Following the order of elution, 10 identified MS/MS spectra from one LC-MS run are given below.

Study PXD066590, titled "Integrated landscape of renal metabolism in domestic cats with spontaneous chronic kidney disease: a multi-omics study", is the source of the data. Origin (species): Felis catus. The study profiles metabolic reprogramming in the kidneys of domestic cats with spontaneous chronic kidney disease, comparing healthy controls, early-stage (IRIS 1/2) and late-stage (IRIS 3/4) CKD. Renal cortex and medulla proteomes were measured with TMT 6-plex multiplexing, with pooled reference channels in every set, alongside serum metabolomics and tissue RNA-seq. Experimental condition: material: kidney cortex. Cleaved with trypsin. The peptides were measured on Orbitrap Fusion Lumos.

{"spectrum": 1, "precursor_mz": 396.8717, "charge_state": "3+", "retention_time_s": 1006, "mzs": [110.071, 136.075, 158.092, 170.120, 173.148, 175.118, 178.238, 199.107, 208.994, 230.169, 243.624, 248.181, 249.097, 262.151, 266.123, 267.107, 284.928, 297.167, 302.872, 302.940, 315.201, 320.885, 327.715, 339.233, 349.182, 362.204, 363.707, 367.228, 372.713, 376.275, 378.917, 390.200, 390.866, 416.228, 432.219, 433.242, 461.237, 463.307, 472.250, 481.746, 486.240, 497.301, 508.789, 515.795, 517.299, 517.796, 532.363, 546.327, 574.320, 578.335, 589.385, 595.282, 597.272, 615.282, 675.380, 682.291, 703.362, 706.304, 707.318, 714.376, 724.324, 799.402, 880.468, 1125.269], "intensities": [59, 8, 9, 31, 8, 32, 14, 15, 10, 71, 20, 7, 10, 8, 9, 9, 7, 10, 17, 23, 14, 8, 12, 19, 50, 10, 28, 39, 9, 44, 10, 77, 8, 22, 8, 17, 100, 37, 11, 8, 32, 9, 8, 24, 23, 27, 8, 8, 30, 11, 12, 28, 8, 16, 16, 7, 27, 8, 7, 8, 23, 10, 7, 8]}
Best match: (tmt)-C(cam)AIEHSSR
P(correct): 0.99
Lower-ranked matches: none found
Molecular formula: C45[13C]4H82N15[15N]O16S
Ions assigned: imm. H (110.071), y1-NH3 (158.092), y1 (175.118), intact tag (230.169), y4++ (243.624), internal EH-H2O (249.097), y2 (262.151), internal EH (267.107), y3 (349.182), a1 (362.204), b1 (390.200), p-H2O+++ (390.866), a2 (433.242), b2 (461.237), y4 (486.240), a3 (546.327), b3 (574.320), y5-H2O (597.272), y5 (615.282), b4 (703.362), y7 (799.402)

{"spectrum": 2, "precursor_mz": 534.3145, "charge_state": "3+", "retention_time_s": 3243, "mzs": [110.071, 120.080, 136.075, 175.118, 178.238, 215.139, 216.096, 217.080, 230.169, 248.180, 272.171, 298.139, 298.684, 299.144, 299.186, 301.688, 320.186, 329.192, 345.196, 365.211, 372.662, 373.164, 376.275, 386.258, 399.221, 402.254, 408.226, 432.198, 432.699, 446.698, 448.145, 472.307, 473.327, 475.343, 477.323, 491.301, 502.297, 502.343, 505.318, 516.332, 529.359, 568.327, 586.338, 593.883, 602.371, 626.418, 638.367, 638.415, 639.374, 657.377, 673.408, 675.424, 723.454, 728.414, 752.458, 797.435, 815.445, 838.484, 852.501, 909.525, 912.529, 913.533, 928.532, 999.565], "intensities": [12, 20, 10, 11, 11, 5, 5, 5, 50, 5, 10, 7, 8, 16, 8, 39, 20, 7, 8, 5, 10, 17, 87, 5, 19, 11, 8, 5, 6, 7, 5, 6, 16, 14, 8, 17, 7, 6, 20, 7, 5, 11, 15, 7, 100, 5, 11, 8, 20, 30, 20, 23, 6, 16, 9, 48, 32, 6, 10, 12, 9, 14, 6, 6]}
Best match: (tmt)-TAPSAASLAPEK(tmt)
P(correct): 0.99
Lower-ranked matches: none found
Molecular formula: C65[13C]8H123N15[15N]2O22
Ions assigned: intact tag (230.169), internal APE (298.139), y3++ (301.688), y1 (376.275), b2 (402.254), y2 (505.318), b4-H2O (568.327), b4 (586.338), y3 (602.371), b5 (657.377), y4 (673.408), b6 (728.414), b7-H2O (797.435), b7 (815.445), b8 (928.532), b9 (999.565)

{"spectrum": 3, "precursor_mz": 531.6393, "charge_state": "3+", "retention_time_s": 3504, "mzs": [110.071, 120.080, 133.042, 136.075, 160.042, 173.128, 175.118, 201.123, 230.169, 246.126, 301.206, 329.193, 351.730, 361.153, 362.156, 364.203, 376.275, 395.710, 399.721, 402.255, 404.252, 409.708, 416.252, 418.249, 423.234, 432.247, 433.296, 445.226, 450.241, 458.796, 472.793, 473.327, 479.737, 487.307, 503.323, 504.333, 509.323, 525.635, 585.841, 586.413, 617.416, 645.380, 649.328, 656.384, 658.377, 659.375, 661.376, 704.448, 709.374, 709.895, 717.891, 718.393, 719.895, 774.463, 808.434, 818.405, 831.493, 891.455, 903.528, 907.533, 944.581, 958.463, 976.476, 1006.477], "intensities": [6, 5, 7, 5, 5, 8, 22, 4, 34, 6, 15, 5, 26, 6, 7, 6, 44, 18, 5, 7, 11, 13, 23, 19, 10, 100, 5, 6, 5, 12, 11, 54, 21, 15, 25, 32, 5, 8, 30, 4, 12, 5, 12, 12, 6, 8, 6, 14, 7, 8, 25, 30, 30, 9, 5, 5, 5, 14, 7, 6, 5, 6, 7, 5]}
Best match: (tmt)-K(tmt)DEIPEFTR
P(correct): 0.99
Lower-ranked matches: none found
Molecular formula: C66[13C]8H119N15[15N]2O21
Ions assigned: imm. F (120.080), y1 (175.118), intact tag (230.169), b2++ (351.730), b3++ (416.252), y3 (423.234), b4++ (472.793), p-H2O+++ (525.635), b6++ (585.841), y5 (649.328), b7++ (659.375), b8++ (709.895), b3 (831.493), y7 (891.455), b4 (944.581), y8 (1006.477)

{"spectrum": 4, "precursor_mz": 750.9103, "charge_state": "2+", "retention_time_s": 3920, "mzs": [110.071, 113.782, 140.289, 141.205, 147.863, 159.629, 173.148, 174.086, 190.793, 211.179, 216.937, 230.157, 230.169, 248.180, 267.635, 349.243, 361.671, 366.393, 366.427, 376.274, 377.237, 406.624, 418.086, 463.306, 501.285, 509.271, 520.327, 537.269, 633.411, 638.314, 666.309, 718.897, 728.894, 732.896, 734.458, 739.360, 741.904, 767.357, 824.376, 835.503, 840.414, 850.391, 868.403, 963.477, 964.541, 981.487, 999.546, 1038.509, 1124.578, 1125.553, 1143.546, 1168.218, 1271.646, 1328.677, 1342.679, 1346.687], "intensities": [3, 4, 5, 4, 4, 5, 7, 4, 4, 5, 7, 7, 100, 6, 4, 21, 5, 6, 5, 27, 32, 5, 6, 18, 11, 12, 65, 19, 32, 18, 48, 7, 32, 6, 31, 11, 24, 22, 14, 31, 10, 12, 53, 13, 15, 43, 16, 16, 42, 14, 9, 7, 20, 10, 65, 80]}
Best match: (tmt)-FC(cam)ETTIGSK(tmt)
P(correct): 0.99
Lower-ranked matches: none found
Molecular formula: C60[13C]8H111N13[15N]2O20S
Ions assigned: intact tag (230.169), a1 (349.243), y1 (376.274), b1 (377.237), y2 (463.306), a2 (509.271), y3 (520.327), b2 (537.269), y4 (633.411), a3 (638.314), b3 (666.309), y5 (734.458), a4 (739.360), p-H2O++ (741.904), b4 (767.357), y6 (835.503), a5 (840.414), b5-H2O (850.391), b5 (868.403), b6-H2O (963.477), y7 (964.541), b6 (981.487), b7 (1038.509), y8 (1124.578)

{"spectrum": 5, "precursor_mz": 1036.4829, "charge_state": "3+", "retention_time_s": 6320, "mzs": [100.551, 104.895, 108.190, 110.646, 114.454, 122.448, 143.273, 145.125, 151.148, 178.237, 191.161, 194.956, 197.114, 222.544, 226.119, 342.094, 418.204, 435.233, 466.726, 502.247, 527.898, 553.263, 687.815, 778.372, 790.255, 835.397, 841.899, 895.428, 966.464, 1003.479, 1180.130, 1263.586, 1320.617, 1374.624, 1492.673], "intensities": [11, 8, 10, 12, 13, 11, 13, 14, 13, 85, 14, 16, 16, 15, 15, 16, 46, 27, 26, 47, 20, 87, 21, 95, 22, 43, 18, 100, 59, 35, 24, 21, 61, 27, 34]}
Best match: (tmt)-YC(cam)PQGPAADGGAVAAGDGPAEAPEYAPYR
P(correct): 0.90
Lower-ranked matches: none found
Molecular formula: C133[13C]4H200N35[15N]O45S
Ions assigned: internal PQ (226.119), y3-NH3 (418.204), y3 (435.233), b2 (553.263), b4 (778.372), b5 (835.397), y7 (895.428), y8 (966.464), b7 (1003.479), y11 (1263.586), y12 (1320.617), b12 (1374.624), y14 (1492.673)

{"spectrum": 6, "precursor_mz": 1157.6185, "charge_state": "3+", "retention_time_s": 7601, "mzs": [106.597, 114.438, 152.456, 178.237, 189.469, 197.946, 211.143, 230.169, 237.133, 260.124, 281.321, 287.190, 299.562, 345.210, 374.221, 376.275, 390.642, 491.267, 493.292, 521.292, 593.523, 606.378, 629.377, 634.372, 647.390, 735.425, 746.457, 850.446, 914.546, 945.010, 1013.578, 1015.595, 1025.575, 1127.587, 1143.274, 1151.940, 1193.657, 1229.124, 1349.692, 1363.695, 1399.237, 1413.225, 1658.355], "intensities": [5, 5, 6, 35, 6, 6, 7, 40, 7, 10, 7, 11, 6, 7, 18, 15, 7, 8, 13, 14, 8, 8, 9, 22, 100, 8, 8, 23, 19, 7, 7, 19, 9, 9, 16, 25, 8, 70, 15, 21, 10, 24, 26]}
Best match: (tmt)-GSFITDEEQSVSPRPAPLLSDTPAVPSSK(tmt)
P(correct): 0.90
Lower-ranked matches: none found
Molecular formula: C147[13C]8H250N36[15N]2O51
Ions assigned: internal PL (211.143), intact tag (230.169), b1 (287.190), b2 (374.221), y1 (376.275), a3 (493.292), b3 (521.292), a4 (606.378), y4-H2O (629.377), b4 (634.372), y4 (647.390), b5 (735.425), y5 (746.457), b6 (850.446), y7 (914.546), y8 (1015.595), b19++ (1127.587), p-NH3+++ (1151.940)

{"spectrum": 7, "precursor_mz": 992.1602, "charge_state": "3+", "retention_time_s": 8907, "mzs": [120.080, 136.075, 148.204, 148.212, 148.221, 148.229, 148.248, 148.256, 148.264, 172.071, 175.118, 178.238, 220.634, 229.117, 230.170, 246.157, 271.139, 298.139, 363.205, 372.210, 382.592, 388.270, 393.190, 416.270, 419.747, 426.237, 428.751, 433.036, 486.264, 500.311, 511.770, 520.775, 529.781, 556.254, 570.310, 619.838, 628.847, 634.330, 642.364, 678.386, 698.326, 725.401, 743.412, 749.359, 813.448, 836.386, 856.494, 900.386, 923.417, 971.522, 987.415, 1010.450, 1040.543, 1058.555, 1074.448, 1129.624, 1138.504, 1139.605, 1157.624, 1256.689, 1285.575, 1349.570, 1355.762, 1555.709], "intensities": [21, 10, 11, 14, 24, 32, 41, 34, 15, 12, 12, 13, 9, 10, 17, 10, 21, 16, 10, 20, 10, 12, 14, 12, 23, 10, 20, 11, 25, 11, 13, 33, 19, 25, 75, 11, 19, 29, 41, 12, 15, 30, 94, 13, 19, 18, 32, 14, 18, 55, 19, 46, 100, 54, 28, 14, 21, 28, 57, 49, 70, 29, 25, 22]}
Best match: (tmt)-VSPETIDSVVVGNVFQSSSDAAYM(ox)AR
P(correct): 0.99
Lower-ranked matches: none found
Molecular formula: C125[13C]4H205N32[15N]O45S
Ions assigned: imm. F (120.080), imm. Y (136.075), internal GN (172.071), y1 (175.118), internal ID (229.117), intact tag (230.170), y2 (246.157), internal VGN (271.139), a2 (388.270), y3 (393.190), b2 (416.270), y4 (556.254), y6-CH4SO (634.330), b4 (642.364), y6 (698.326), b5-H2O (725.401), b5 (743.412), y7-CH4SO (749.359), y8-CH4SO (836.386), b6 (856.494), y8 (900.386), y9-CH4SO (923.417), b7 (971.522), y9 (987.415), y10-CH4SO (1010.450), b8-H2O (1040.543), b8 (1058.555), y10 (1074.448), a9 (1129.624), y11-CH4SO (1138.504), b9-H2O (1139.605), b9 (1157.624), b10 (1256.689), y12-CH4SO (1285.575), y12 (1349.570), b11 (1355.762), y15-CH4SO (1555.709)

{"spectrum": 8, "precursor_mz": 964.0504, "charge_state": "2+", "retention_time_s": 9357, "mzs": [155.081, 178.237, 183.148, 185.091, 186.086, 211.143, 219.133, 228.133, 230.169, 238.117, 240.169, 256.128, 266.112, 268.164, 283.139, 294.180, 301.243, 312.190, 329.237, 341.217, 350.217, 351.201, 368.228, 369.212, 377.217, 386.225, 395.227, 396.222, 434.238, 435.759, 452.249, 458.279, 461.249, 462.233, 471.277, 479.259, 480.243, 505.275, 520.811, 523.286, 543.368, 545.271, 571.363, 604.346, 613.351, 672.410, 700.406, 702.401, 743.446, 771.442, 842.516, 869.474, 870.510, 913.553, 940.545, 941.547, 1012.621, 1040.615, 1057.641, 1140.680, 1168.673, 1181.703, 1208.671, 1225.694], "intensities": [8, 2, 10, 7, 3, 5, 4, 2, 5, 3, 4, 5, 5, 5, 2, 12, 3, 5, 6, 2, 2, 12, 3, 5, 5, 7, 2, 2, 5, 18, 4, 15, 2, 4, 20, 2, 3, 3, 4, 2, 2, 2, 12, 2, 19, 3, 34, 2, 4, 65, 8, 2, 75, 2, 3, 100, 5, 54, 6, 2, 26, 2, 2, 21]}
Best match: (tmt)-VEIEAVAVQGPLTTASL
P(correct): 0.99
Lower-ranked matches: none found
Molecular formula: C83[13C]4H148N19[15N]O28
Ions assigned: internal GP (155.081), internal PL-CO (183.148), internal QG (186.086), internal PL (211.143), y2 (219.133), internal VQ (228.133), intact tag (230.169), internal GPL (268.164), internal QGP (283.139), internal PLT-H2O (294.180), a1 (301.243), internal PLT (312.190), b1 (329.237), internal AVAV (341.217), internal GPLT (369.212), internal QGPL (396.222), b2 (458.279), a3 (543.368), b3 (571.363), a4 (672.410), b4 (700.406), y7 (702.401), a5 (743.446), b5 (771.442), a6 (842.516), y9-H2O (869.474), b6 (870.510), a7 (913.553), b7 (941.547), a8 (1012.621), b8 (1040.615), a9 (1140.680), b9 (1168.673), b10-NH3 (1208.671), b10 (1225.694)

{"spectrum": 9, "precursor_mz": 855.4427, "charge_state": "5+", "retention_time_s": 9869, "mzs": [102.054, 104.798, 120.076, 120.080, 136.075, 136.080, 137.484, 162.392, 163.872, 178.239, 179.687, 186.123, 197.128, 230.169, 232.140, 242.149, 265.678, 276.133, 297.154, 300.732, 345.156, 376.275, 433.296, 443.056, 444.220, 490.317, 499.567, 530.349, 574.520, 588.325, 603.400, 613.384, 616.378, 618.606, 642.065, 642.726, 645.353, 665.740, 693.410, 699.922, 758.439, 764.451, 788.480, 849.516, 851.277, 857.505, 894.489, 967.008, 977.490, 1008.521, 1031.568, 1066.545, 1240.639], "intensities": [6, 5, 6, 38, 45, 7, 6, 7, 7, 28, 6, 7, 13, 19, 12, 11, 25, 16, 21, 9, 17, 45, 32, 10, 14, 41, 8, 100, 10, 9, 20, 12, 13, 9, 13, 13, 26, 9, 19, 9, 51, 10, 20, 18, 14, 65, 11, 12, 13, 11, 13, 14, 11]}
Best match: (tmt)-NPFGLVPVLENSQGQLIYESAITC(cam)EYLDEAYPGK(tmt)
P(correct): 0.90
Lower-ranked matches: none found
Molecular formula: C188[13C]8H300N42[15N]2O60S
Ions assigned: imm. E (102.054), imm. F (120.080), imm. Y (136.075), internal VP (197.128), intact tag (230.169), internal QL (242.149), y3++ (265.678), y1 (376.275), y2 (433.296), y3 (530.349), b4 (645.353), y4 (693.410), b5 (758.439), y5 (764.451), b6 (857.505), y7 (1008.521)

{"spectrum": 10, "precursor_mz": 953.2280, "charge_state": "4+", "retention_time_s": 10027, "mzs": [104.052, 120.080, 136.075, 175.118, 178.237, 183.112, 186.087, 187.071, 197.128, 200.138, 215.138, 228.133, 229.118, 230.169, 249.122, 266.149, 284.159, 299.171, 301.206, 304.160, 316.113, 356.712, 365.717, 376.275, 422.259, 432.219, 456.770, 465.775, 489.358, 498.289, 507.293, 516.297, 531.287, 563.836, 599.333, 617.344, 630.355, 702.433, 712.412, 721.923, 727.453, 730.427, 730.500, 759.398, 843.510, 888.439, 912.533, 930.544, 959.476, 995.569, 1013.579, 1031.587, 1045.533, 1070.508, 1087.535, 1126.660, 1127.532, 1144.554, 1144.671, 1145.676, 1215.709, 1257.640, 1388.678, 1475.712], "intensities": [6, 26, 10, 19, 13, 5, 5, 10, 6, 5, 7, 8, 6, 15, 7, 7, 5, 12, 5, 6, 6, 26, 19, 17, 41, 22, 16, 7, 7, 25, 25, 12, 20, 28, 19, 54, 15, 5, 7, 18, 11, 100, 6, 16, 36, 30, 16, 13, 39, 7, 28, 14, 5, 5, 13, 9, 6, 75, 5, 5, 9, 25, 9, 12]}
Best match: (tmt)-ASGATILSTLANLEGEETFEASMLGQAEEVVQER
P(correct): 0.99
Lower-ranked matches: none found
Molecular formula: C159[13C]4H266N41[15N]O60S
Ions assigned: imm. M (104.052), imm. F (120.080), y1 (175.118), internal AN (186.087), internal EG (187.071), internal TI-H2O (197.128), internal NL-CO (200.138), internal TI (215.138), internal NL (228.133), internal EV (229.118), intact tag (230.169), internal TF (249.122), y4++ (266.149), internal LAN (299.171), b1 (301.206), y2 (304.160), internal EGE (316.113), y3 (432.219), b4-H2O (498.289), b4 (516.297), y4 (531.287), b5-H2O (599.333), b5 (617.344), y5 (630.355), a6 (702.433), b6-H2O (712.412), b6 (730.427), y6 (759.398), b7 (843.510), y7 (888.439), b8-H2O (912.533), b8 (930.544), y8 (959.476), b9-H2O (1013.579), b9 (1031.587), y9-NH3 (1070.508), y9 (1087.535), b10-H2O (1126.660), y10-NH3 (1127.532), y10 (1144.554), b10 (1144.671), b10 isotope (1145.676), b11 (1215.709), y11 (1257.640), y12 (1388.678), y13 (1475.712)